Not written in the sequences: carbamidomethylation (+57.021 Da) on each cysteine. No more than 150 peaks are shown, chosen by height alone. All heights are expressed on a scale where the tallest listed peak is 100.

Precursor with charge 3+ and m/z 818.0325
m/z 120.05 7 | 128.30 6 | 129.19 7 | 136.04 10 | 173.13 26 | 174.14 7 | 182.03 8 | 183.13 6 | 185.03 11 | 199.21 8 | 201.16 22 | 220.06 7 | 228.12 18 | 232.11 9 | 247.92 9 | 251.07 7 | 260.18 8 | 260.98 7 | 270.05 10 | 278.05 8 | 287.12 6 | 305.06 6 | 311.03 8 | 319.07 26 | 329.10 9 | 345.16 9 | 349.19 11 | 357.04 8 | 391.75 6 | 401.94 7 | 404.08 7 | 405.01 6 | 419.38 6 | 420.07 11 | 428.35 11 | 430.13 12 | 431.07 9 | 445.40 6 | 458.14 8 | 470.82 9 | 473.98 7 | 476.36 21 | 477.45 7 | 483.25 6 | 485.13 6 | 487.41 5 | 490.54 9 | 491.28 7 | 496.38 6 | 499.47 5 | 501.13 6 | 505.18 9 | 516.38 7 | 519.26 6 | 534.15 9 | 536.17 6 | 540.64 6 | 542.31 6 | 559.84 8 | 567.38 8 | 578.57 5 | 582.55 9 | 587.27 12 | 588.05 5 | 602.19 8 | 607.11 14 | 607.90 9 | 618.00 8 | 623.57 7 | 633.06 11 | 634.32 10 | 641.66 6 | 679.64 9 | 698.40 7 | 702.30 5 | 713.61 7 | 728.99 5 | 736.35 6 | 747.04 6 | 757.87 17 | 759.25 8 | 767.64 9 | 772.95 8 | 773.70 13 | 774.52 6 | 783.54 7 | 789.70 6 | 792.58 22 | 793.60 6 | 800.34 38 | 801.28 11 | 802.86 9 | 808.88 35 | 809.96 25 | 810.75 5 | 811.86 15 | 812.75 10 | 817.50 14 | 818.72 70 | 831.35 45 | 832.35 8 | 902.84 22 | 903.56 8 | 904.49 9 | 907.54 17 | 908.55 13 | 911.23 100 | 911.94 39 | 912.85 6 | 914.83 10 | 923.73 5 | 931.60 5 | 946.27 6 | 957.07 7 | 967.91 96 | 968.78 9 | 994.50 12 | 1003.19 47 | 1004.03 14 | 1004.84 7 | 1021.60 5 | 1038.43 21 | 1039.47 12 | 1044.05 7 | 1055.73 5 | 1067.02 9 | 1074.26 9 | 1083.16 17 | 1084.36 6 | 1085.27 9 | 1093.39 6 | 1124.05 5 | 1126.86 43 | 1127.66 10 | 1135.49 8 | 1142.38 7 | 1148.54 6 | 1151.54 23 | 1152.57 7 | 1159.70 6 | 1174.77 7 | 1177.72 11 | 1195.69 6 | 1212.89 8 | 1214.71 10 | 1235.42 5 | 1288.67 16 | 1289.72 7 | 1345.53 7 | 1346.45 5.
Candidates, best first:
#1 VTSCAICGSDLHLMDGQMPTMK, probability 99%
Modifications: only the fixed ones; Elemental formula: C99H166N28O34S5; Precursor mass error: +1.3 ppm; Explained intensity: 33%; Backbone bonds with an ion: 11 of 21; Source protein: Glutathione-dependent formaldehyde dehydrogenase (BK022_08700, A0A1S1P1W9); Protein positions: 32-53; Species: Methylorubrum extorquens; Neutral mass: 2451.076 Da
Annotated peaks:
ion	m/z
a2	173.13
b2	201.16
y4	476.36
y4 13C	477.45
b5	519.26
b14^2	773.70
y7 or b7	792.58
y14^2	802.86
y15^2 or b15^2	831.35
y8	907.54
y8 13C	908.55
y16^2	911.23
y17^2	967.91
y18^2	1003.19
y9	1038.43
y9 13C	1039.47
y19^2	1083.16
y20^2	1126.86
y10	1151.54
y10 13C	1152.57
y11	1288.67
y11 13C	1289.72

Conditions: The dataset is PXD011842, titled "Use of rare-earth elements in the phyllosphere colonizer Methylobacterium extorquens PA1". The origin of the sample is Methylorubrum extorquens PA1. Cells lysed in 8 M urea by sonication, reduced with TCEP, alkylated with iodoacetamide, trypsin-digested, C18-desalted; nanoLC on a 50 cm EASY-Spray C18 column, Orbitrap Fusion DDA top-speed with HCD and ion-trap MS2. Sample details: strain: PA1; material: bacterial cells; setting: in planta (Arabidopsis thaliana phyllosphere). Protease used: trypsin. MS instrument: Orbitrap Fusion | fragmentation: HCD. Fragments were measured at unit resolution, so match them within 0.5 m/z.